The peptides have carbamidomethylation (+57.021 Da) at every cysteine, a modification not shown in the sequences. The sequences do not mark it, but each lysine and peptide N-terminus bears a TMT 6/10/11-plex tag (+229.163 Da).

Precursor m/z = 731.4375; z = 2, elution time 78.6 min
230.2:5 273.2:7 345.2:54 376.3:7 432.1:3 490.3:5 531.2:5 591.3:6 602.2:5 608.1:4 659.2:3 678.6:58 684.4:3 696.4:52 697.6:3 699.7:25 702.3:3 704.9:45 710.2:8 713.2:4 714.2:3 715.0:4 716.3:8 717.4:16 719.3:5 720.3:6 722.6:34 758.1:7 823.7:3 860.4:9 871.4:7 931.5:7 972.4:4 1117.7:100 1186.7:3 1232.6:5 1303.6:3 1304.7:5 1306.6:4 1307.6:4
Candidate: N(+0.98)SVAGVLTNK
Posterior probability: 0.99
Could also be: nothing close
Chemical formula: C58[13C]8H114N14[15N]2O20
Calculated mass: 1460.8604 Da
Share of listed intensity explained: 46%
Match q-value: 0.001
Source protein: Zinc finger C2HC domain-containing protein 1A (Zc2hc1a, Q8BJH1)
Position in protein: 250-259
Protein's organism: Mus musculus
Fragment assignments:
y1: 376.3
y2: 490.3
y3: 591.3
y6: 860.4
y7: 931.5
y9: 1117.7
b1: 345.2
b2: 432.1
b3: 531.2
b4: 602.2
b5: 659.2
b7: 871.4
b8: 972.4
precursor-H2O(2+): 722.6

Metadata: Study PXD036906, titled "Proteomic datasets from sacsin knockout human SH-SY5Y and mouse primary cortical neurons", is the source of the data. Sampled organism(s): Mus musculus. The proteins underwent trypsin digestion. Acquired with CID fragmentation. MS2 resolution: low (0.5 m/z tolerance).